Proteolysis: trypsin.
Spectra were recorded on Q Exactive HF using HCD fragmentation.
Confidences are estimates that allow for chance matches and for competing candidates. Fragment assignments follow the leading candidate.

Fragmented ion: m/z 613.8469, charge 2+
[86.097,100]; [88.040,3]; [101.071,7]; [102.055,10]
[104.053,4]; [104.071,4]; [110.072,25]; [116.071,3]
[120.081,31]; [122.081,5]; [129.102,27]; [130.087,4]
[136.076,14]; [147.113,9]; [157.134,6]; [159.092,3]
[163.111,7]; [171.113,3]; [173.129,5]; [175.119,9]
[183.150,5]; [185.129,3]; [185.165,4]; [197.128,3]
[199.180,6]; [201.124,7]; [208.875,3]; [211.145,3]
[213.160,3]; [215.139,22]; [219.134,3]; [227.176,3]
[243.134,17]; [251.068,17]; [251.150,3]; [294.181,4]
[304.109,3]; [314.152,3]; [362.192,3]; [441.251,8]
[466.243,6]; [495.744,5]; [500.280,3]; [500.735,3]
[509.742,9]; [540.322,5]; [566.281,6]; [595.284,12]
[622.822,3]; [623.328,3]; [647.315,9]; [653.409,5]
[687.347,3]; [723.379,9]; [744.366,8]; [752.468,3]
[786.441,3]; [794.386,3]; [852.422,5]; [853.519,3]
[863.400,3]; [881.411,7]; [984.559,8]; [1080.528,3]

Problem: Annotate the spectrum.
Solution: [(147.113, "y1 +K"), (294.181, "y2 +F"), (441.251, "y3 +F"), (540.322, "y4 +V"), (653.409, "y5 +I"), (752.468, "y6 +V"), (853.519, "y7 +T"), (984.559, "y8 +M"), (243.134, "b2 +IE"), (786.441, "b7"), (129.102, "y1-H2O"), (130.087, "y1-NH3"), (215.139, "a2"), (173.129, "internal TV-CO"), (185.165, "internal VI-CO"), (201.124, "internal TV"), (213.160, "internal VI"), (86.097, "imm(L/I)"), (102.055, "imm(E)"), (104.053, "imm(M)"), (120.081, "imm(F)")]

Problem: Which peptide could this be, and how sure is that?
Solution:
- IEMTVIVFFK	99%

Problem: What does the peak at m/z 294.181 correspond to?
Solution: mz=294.181; ion=y2; description=the last 2 residues (FK), charge 1+